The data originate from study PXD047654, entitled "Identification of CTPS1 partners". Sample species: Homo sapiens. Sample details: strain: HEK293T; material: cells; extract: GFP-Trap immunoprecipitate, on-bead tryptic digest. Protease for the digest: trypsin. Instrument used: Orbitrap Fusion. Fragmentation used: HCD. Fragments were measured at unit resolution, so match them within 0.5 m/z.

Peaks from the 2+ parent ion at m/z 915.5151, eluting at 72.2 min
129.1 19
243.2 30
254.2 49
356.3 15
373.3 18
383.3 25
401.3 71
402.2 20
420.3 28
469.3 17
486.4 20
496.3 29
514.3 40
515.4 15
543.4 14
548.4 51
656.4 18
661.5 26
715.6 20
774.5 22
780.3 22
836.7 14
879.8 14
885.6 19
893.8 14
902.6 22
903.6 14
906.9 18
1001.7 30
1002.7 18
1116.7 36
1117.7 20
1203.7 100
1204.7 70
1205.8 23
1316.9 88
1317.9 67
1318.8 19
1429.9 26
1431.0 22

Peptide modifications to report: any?
No, nothing to report.

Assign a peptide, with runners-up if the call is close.
GTIEILSDVQLIKTGDK
Estimated probability: 99%

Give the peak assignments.
mz,ion
420.3,y(4)
548.4,y(5)
661.5,y(6)
774.5,y(7)
902.6,y(8)
1001.7,y(9)
1116.7,y(10)
1203.7,y(11)
1316.9,y(12)
1429.9,y(13)
715.6,y(13)^2
780.3,y(14)^2
836.7,y(15)^2
401.3,b(4)
514.3,b(5)
129.1,y(1)-H2O
885.6,y(8)-NH3
254.2,b(3)-H2O
383.3,b(4)-H2O
496.3,b(5)-H2O
373.3,a(4)
486.4,a(5)
906.9,p-H2O^2
515.4,b(5)+i
903.6,y(8)+i
1002.7,y(9)+i
1117.7,y(10)+i
1204.7,y(11)+i
1317.9,y(12)+i
1431.0,y(13)+i